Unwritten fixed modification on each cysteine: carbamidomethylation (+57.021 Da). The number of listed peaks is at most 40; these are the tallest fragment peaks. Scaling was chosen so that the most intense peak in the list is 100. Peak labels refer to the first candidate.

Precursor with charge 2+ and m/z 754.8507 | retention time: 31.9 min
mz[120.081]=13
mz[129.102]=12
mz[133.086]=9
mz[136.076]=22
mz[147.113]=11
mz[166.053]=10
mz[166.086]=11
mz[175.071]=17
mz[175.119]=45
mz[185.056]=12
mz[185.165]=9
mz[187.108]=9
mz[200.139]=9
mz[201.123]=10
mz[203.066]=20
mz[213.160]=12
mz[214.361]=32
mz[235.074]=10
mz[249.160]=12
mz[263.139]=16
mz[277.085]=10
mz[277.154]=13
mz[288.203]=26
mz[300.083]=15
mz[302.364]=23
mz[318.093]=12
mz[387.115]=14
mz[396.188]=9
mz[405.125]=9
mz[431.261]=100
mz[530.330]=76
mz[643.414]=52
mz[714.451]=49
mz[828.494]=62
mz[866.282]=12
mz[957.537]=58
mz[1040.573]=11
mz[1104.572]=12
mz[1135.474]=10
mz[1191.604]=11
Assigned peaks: 175.071 is a2, 175.119 is y1, 185.056 is b2-18, 185.165 is internal LV-28, 203.066 is b2, 213.160 is internal LV, 235.074 is internal SM(ox), 277.085 is internal M(ox)E, 288.203 is y2, 300.083 is b3-18, 318.093 is b3, 387.115 is b4-18, 405.125 is b4, 431.261 is y3, 530.330 is y4, 643.414 is y5, 714.451 is y6, 828.494 is y7, 866.282 is b8, 957.537 is y8, 1040.573 is y9-64, 1104.572 is y9, 1191.604 is y10
Suggested sequence: DSDSM(ox)ENALVE(me)LR
Confidence: 90%
Formula: C60H101N17O26S
Mass error: +2.9 ppm
Backbone bonds with an ion: 11 of 12
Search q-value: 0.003
Protein match: Protein translocase subunit SecD (secD, A0A128WSD9)
Protein's organism: Legionella pneumophila
Observed mass: 1507.687 Da

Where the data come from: Taxonomy: Legionella pneumophila. The sample was digested using trypsin. Fragmentation: HCD; instrument: Q Exactive.